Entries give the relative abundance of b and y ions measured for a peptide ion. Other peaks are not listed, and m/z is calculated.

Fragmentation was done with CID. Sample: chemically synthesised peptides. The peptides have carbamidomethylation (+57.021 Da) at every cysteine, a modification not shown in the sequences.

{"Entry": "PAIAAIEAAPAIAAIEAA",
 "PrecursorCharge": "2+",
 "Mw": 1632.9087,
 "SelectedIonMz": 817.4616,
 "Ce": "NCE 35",
 "mzs": [353.218,424.255,474.256,537.340,545.293,658.377,666.382,729.414,737.419,808.456,826.467,897.504,968.541,976.546,1089.630,1097.584,1160.667,1210.668],
 "intensities": [10,20,20,70,50,20,80,10,999,240,110,130,20,10,90,60,50,10],
 "ion": ["b(4)+","b(5)+","y(5)+","b(6)+","y(6)+","y(7)+","b(7)+","y(8)+","b(8)+","b(9)+","y(9)+","y(10)+","y(11)+","b(11)+","b(12)+","y(12)+","b(13)+","y(13)+"]}

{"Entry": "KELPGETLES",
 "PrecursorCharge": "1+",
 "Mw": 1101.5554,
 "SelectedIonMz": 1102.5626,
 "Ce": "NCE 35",
 "mzs": [371.229,525.303,654.346,732.341,755.393,845.425,868.477,974.468,997.520],
 "intensities": [10,10,170,999,160,410,330,30,839],
 "ion": ["b(3)+","b(5)+","b(6)+","y(7)+","b(7)+","y(8)+","b(8)+","y(9)+","b(9)+"]}

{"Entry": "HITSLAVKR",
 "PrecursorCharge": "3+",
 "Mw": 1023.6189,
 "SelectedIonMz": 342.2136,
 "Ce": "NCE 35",
 "mzs": [126.079,175.119,176.603,201.645,237.163,251.150,276.661,293.705,303.214,312.179,337.221,352.198,361.713,387.745,402.282,425.761,439.230,444.287,473.319,552.314,586.404,623.351,673.436],
 "intensities": [28,721,55,250,472,222,55,500,721,139,111,55,55,777,999,139,278,833,860,361,278,250,111],
 "ion": ["b(2)++","y(1)+","b(3)++","y(3)++","y(4)++","b(2)+","b(5)++","y(5)++","y(2)+","b(6)++","y(6)++","b(3)+","b(7)++","y(7)++","y(3)+","b(8)++","b(4)+","y(8)++","y(4)+","b(5)+","y(5)+","b(6)+","y(6)+"]}

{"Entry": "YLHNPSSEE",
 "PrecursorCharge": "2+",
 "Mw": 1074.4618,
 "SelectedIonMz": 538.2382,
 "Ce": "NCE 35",
 "mzs": [277.155,364.135,400.190,414.214,451.167,456.707,464.712,528.257,548.220,625.309,662.263,712.341,799.373,912.406,928.416],
 "intensities": [180,240,30,260,240,210,929,639,400,60,200,599,739,30,999],
 "ion": ["b(2)+","y(3)+","b(7)++","b(3)+","y(4)+","y(8)++","b(8)++","b(4)+","y(5)+","b(5)+","y(6)+","b(6)+","b(7)+","y(8)+","b(8)+"]}

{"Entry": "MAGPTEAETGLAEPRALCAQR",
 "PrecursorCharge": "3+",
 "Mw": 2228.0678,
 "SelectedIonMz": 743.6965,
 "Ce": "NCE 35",
 "mzs": [260.106,357.159,458.207,486.264,550.785,586.304,587.249,642.846,647.329,658.286,671.356,718.366,721.880,786.402,787.329,821.920,886.441,888.377,928.438,936.965,945.398,971.520,985.492,1014.002,1049.521,1058.482,1129.519,1258.562],
 "intensities": [24,36,24,349,156,144,84,60,12,156,373,24,481,529,120,999,373,24,36,229,24,24,301,819,241,24,12,24],
 "ion": ["b(3)+","b(4)+","b(5)+","y(8)++","y(9)++","y(10)++","b(6)+","y(11)++","y(5)+","b(7)+","y(12)++","y(6)+","y(13)++","y(14)++","b(8)+","y(15)++","y(16)++","b(9)+","b(18)++","y(17)++","b(10)+","y(8)+","y(18)++","y(19)++","y(20)++","b(11)+","b(12)+","b(13)+"]}

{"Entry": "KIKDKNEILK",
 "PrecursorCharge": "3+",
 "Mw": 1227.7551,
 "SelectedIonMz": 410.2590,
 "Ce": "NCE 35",
 "mzs": [130.602,147.113,242.186,243.158,260.197,307.205,308.687,364.227,370.281,373.281,428.748,430.248,485.308,494.295,502.324,541.832,550.837,613.403,616.366,744.461,859.488],
 "intensities": [92,148,55,19,74,55,55,111,19,444,55,55,240,351,111,444,999,37,166,19,55],
 "ion": ["y(2)++","y(1)+","b(2)+","b(4)++","y(2)+","b(5)++","y(5)++","b(6)++","b(3)+","y(3)+","b(7)++","y(7)++","b(4)+","y(8)++","y(4)+","b(9)++","y(9)++","b(5)+","y(5)+","y(6)+","y(7)+"]}

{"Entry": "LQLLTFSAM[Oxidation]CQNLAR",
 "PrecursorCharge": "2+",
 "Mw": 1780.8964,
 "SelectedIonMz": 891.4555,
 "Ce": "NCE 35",
 "mzs": [355.234,359.240,468.318,473.283,569.366,601.342,657.800,714.342,716.434,761.372,770.884,803.466,834.913,874.503,908.408,979.445,1021.539,1066.477,1181.569,1213.545,1309.628,1314.593,1423.671,1427.677,1536.755,1540.761,1607.792],
 "intensities": [210,80,100,190,90,130,50,80,230,490,470,100,100,310,450,480,140,999,30,709,100,679,90,190,170,70,150],
 "ion": ["b(3)+","y(3)+","b(4)+","y(4)+","b(5)+","y(5)+","y(11)++","y(12)++","b(6)+","y(6)+","y(13)++","b(7)+","y(14)++","b(8)+","y(7)+","y(8)+","b(9)+","y(9)+","b(10)+","y(10)+","b(11)+","y(11)+","b(12)+","y(12)+","b(13)+","y(13)+","b(14)+"]}

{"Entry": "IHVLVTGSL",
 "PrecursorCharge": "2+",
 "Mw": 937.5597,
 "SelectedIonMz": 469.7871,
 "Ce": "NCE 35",
 "mzs": [219.134,251.150,276.155,332.213,350.219,360.724,377.203,404.240,413.245,463.303,476.271,562.371,589.356,663.419,688.424,720.440,807.472,825.483],
 "intensities": [160,80,100,30,60,50,769,360,110,60,40,999,30,220,70,150,310,10],
 "ion": ["y(2)+","b(2)+","y(3)+","b(6)++","b(3)+","b(7)++","y(4)+","b(8)++","y(8)++","b(4)+","y(5)+","b(5)+","y(6)+","b(6)+","y(7)+","b(7)+","b(8)+","y(8)+"]}

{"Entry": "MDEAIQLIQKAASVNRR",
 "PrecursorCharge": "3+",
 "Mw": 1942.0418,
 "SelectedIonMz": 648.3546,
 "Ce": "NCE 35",
 "mzs": [247.075,316.185,376.117,387.222,447.154,451.270,515.299,571.841,621.332,628.383,631.363,688.297,692.413,748.955,749.900,784.473,801.381,848.995,884.972,906.508],
 "intensities": [80,80,60,20,100,20,70,140,20,310,40,10,999,719,230,559,20,639,20,679],
 "ion": ["b(2)+","y(5)++","b(3)+","y(7)++","b(4)+","y(8)++","y(9)++","y(10)++","b(11)++","y(11)++","y(5)+","b(6)+","y(12)++","y(13)++","b(14)++","y(14)++","b(7)+","y(15)++","b(16)++","y(16)++"]}

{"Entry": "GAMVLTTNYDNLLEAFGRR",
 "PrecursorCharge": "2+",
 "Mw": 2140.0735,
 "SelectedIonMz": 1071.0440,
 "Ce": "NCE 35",
 "mzs": [331.220,359.175,388.242,472.259,535.310,538.304,573.307,595.817,606.347,674.354,677.349,734.371,735.390,784.894,788.397,835.418,848.474,891.960,941.495,951.460,961.558,983.988,1007.015,1042.533,1075.601,1180.530,1190.628,1293.614,1353.691,1406.698,1467.734,1535.741,1568.782,1669.829,1782.913,1966.969],
 "intensities": [54,216,54,216,108,567,216,108,999,189,162,216,270,324,324,351,189,162,351,270,243,27,162,297,486,108,378,243,135,54,81,189,54,108,27,297],
 "ion": ["y(2)+","b(4)+","y(3)+","b(5)+","y(4)+","y(9)++","b(6)+","y(10)++","y(5)+","b(7)+","y(11)++","y(12)++","y(6)+","y(13)++","b(8)+","y(14)++","y(7)+","y(15)++","y(16)++","b(9)+","y(8)+","b(18)++","y(17)++","y(18)++","y(9)+","b(11)+","y(10)+","b(12)+","y(11)+","b(13)+","y(12)+","b(14)+","y(13)+","y(14)+","y(15)+","b(18)+"]}

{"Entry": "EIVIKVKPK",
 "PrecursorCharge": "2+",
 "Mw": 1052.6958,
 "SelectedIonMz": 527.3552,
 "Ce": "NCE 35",
 "mzs": [243.134,244.166,292.194,300.216,341.729,342.202,356.758,372.261,405.776,406.292,454.302,455.286,462.834,471.329,583.381,599.424,682.450,712.508,810.545,811.576,907.598],
 "intensities": [370,380,20,50,60,410,160,270,10,819,370,250,270,579,110,999,460,819,320,729,150],
 "ion": ["b(2)+","y(2)+","b(5)++","y(5)++","b(6)++","b(3)+","y(6)++","y(3)+","b(7)++","y(7)++","b(8)++","b(4)+","y(8)++","y(4)+","b(5)+","y(5)+","b(6)+","y(6)+","b(7)+","y(7)+","b(8)+"]}

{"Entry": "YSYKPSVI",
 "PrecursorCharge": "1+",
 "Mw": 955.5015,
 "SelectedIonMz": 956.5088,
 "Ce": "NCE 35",
 "mzs": [414.166,415.255,542.261,543.350,639.314,706.413,726.346,793.445,825.414],
 "intensities": [70,110,180,90,60,110,60,10,999],
 "ion": ["b(3)+","y(4)+","b(4)+","y(5)+","b(5)+","y(6)+","b(6)+","y(7)+","b(7)+"]}

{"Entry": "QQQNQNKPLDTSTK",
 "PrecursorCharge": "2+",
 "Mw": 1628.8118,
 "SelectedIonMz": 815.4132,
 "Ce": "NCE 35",
 "mzs": [335.193,436.240,551.267,623.325,687.355,741.327,742.360,751.384,761.404,869.422,889.499,1003.542,1131.600,1194.586,1245.643],
 "intensities": [80,759,160,40,200,80,160,80,999,80,200,160,80,519,160],
 "ion": ["y(3)+","y(4)+","y(5)+","y(11)++","y(12)++","b(6)+","b(13)++","y(13)++","y(7)+","b(7)+","y(8)+","y(9)+","y(10)+","b(10)+","y(11)+"]}

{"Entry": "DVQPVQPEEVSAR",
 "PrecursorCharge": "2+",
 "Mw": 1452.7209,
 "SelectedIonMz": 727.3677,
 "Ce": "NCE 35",
 "mzs": [215.103,333.188,343.161,432.257,440.214,458.230,539.282,556.291,561.299,620.320,667.341,669.854,787.394,915.453,1014.521,1022.479,1111.574,1121.547],
 "intensities": [30,50,180,30,20,10,90,529,10,500,200,30,589,220,30,20,999,50],
 "ion": ["b(2)+","y(3)+","b(3)+","y(4)+","b(4)+","y(8)++","b(5)+","y(10)++","y(5)+","y(11)++","b(6)+","y(12)++","y(7)+","y(8)+","y(9)+","b(9)+","y(10)+","b(10)+"]}